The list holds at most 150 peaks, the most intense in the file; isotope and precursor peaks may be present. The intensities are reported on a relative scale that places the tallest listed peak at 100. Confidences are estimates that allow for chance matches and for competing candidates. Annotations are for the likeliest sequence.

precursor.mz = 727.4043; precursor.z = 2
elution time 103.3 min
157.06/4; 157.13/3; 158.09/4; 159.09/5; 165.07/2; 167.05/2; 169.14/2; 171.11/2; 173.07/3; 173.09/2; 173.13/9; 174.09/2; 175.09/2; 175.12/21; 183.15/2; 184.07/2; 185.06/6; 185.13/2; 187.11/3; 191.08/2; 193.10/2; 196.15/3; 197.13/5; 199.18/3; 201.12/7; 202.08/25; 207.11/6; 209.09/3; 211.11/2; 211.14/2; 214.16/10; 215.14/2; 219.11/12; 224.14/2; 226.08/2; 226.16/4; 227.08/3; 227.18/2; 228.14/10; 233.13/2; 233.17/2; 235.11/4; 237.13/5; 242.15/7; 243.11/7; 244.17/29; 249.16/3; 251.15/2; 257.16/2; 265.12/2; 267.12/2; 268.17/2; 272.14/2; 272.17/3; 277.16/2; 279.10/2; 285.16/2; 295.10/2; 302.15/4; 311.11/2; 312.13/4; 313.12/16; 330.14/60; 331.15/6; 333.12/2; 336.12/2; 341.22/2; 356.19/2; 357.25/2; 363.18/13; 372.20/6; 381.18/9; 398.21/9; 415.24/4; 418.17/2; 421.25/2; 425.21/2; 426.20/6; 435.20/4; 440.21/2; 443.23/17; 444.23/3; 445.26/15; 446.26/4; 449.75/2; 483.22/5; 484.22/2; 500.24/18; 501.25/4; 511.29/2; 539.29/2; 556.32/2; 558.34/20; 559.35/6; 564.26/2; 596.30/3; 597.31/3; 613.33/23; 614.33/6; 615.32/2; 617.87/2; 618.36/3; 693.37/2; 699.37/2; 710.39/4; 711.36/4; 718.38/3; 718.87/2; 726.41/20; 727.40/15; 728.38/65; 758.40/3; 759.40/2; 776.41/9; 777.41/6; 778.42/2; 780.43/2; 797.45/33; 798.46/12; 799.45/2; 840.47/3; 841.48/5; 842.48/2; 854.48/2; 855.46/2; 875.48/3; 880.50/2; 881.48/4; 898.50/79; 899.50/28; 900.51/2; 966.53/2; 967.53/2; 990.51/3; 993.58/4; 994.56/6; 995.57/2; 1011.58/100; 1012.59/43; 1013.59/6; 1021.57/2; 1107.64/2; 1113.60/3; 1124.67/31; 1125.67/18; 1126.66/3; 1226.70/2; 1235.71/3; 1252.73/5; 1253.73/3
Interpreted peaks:
m/z 157.13: internal-AI-28
m/z 158.09: y1-17
m/z 173.09: internal-TA
m/z 174.09: a2
m/z 175.12: y1
m/z 184.07: b2-18
m/z 185.06: b2-17
m/z 185.13: internal-AI
m/z 197.13: internal-LT-18
m/z 199.18: internal-IL-28
m/z 202.08: b2
m/z 214.16: internal-QI-28
m/z 215.14: internal-LT
m/z 227.18: internal-IL
m/z 242.15: internal-QI
m/z 243.11: internal-NQ
m/z 251.15: internal-IH
m/z 302.15: a3
m/z 312.13: b3-18
m/z 313.12: b3-17
m/z 330.14: b3
m/z 331.15: b3 isotope
m/z 356.19: internal-NQI
m/z 363.18: y3
m/z 415.24: a4
m/z 425.21: b4-18
m/z 426.20: b4-17
m/z 443.23: b4
m/z 444.23: b4 isotope
m/z 449.75: y8^2+
m/z 483.22: y4-17
m/z 484.22: y4-17 isotope
m/z 500.24: y4
m/z 501.25: y4 isotope
m/z 539.29: b5-17
m/z 556.32: b5
m/z 596.30: y5-17
m/z 613.33: y5
m/z 614.33: y5 isotope
m/z 617.87: y11-18^2+
m/z 618.36: y11-18^2+ isotope
m/z 710.39: b7-18
m/z 727.40: prec^2+
m/z 797.45: y7
m/z 798.46: y7 isotope
m/z 841.48: b8
m/z 842.48: b8 isotope
m/z 881.48: y8-17
m/z 898.50: y8
m/z 899.50: y8 isotope
m/z 900.51: y8 2nd isotope
m/z 993.58: y9-18
m/z 994.56: y9-17
m/z 995.57: y9-17 isotope
m/z 1011.58: y9
m/z 1012.59: y9 isotope
m/z 1013.59: y9 2nd isotope
m/z 1107.64: y10-17
m/z 1124.67: y10
m/z 1125.67: y10 isotope
m/z 1235.71: y11-17
m/z 1252.73: y11
m/z 1253.73: y11 isotope
Candidate sequences: {"SNQILTAIIHGMR": "near certain"}
Calculated mass: 1452.7871 Da; Mass error: +4.8 ppm; Intensity explained: 63%; Bond coverage: 9 of 12; Observed mass: 1452.794 Da

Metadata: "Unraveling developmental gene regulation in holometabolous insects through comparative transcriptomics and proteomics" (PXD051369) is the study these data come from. Sample source (organism): Bombyx mori. Sample conditions: material: whole animal; time: egg, freshly laid (white); stage: egg. The digestion used trypsin. Mass spectrometer Orbitrap Exploris 480, fragmentation HCD.